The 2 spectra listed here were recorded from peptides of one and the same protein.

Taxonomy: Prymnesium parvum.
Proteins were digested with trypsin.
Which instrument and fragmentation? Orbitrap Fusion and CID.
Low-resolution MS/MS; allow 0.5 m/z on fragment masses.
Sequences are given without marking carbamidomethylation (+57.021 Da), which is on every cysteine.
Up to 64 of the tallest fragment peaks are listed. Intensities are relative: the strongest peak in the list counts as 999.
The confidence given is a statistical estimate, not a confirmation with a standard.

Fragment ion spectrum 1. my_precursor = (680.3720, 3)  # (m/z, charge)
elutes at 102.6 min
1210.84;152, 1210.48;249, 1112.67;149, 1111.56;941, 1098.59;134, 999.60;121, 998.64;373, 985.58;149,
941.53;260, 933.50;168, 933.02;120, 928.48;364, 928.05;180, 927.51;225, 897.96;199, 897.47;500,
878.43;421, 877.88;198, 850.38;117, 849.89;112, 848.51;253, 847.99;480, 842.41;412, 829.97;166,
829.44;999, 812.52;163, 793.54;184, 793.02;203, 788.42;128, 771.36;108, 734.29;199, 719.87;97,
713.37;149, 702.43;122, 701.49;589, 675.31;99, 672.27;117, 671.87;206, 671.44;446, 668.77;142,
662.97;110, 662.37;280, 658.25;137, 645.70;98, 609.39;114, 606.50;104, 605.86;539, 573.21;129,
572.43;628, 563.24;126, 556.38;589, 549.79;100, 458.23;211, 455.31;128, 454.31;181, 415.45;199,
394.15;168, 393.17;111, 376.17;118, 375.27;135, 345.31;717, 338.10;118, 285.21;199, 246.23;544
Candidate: IAGGATLEEVGLVQENIVAR (99%)
Assigned peaks:
1210.84;152 = unknown, 1210.48;249 = b13, 1112.67;149 = b12 isotope, 1111.56;941 = b12, 1098.59;134 = y10, 999.60;121 = b11 isotope, 998.64;373 = b11, 985.58;149 = unknown,
941.53;260 = b10, 933.50;168 = b19^2, 933.02;120 = unknown, 928.48;364 = y8, 928.05;180 = y18^2, 927.51;225 = unknown, 897.96;199 = unknown, 897.47;500 = b18^2,
878.43;421 = unknown, 877.88;198 = unknown, 850.38;117 = unknown, 849.89;112 = unknown, 848.51;253 = unknown, 847.99;480 = b17^2, 842.41;412 = b9, 829.97;166 = unknown,
829.44;999 = y7, 812.52;163 = y7-NH3, 793.54;184 = unknown, 793.02;203 = unknown, 788.42;128 = unknown, 771.36;108 = unknown, 734.29;199 = b15^2, 719.87;97 = unknown,
713.37;149 = b8, 702.43;122 = y6 isotope, 701.49;589 = y6, 675.31;99 = unknown, 672.27;117 = unknown, 671.87;206 = unknown, 671.44;446 = unknown, 668.77;142 = unknown,
662.97;110 = unknown, 662.37;280 = unknown, 658.25;137 = unknown, 645.70;98 = unknown, 609.39;114 = unknown, 606.50;104 = unknown, 605.86;539 = b13^2, 573.21;129 = unknown,
572.43;628 = y5, 563.24;126 = unknown, 556.38;589 = b12^2, 549.79;100 = y10^2, 458.23;211 = y4, 455.31;128 = unknown, 454.31;181 = unknown, 415.45;199 = y7^2,
394.15;168 = unknown, 393.17;111 = unknown, 376.17;118 = unknown, 375.27;135 = unknown, 345.31;717 = y3, 338.10;118 = unknown, 285.21;199 = unknown, 246.23;544 = y2

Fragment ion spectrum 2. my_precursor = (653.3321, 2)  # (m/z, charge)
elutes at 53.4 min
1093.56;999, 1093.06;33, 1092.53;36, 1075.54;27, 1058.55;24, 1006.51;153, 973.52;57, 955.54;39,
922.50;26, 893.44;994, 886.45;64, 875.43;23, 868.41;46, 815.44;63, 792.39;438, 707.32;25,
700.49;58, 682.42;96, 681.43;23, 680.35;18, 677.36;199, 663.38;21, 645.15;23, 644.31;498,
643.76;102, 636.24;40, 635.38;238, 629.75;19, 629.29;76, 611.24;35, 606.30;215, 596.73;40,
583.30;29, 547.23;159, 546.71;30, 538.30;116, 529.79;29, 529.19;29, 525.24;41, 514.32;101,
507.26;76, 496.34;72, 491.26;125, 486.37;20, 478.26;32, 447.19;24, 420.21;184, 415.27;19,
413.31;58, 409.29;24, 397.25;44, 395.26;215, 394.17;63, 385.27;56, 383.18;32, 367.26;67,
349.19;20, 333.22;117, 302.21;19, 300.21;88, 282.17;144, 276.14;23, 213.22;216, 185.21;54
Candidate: LVSITDADASGTR (99%)
Assigned peaks:
1093.56;999 = y11, 1093.06;33 = unknown, 1092.53;36 = unknown, 1075.54;27 = y11-H2O, 1058.55;24 = unknown, 1006.51;153 = y10, 973.52;57 = b10, 955.54;39 = b10-H2O,
922.50;26 = unknown, 893.44;994 = y9, 886.45;64 = b9, 875.43;23 = y9-H2O, 868.41;46 = b9-H2O, 815.44;63 = b8, 792.39;438 = y8, 707.32;25 = unknown,
700.49;58 = b7, 682.42;96 = b7-H2O, 681.43;23 = unknown, 680.35;18 = unknown, 677.36;199 = y7, 663.38;21 = unknown, 645.15;23 = unknown, 644.31;498 = parent-H2O^2,
643.76;102 = unknown, 636.24;40 = unknown, 635.38;238 = unknown, 629.75;19 = unknown, 629.29;76 = b6, 611.24;35 = unknown, 606.30;215 = y6, 596.73;40 = unknown,
583.30;29 = unknown, 547.23;159 = y11^2, 546.71;30 = unknown, 538.30;116 = y11-H2O^2, 529.79;29 = unknown, 529.19;29 = unknown, 525.24;41 = unknown, 514.32;101 = b5,
507.26;76 = unknown, 496.34;72 = b5-H2O, 491.26;125 = y5, 486.37;20 = a5, 478.26;32 = unknown, 447.19;24 = y9^2, 420.21;184 = y4, 415.27;19 = unknown,
413.31;58 = b4, 409.29;24 = unknown, 397.25;44 = unknown, 395.26;215 = b4-H2O, 394.17;63 = unknown, 385.27;56 = a4, 383.18;32 = unknown, 367.26;67 = unknown,
349.19;20 = unknown, 333.22;117 = y3, 302.21;19 = unknown, 300.21;88 = b3, 282.17;144 = b3-H2O, 276.14;23 = y2, 213.22;216 = b2, 185.21;54 = a2

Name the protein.
pyruvate carboxylase (AB1Y20_022075, A0AB34JG84).

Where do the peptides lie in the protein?
IAGGATLEEVGLVQENIVAR (385-404), LVSITDADASGTR (1122-1134).

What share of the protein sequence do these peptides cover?
33 of 1240 residues; coverage 3%.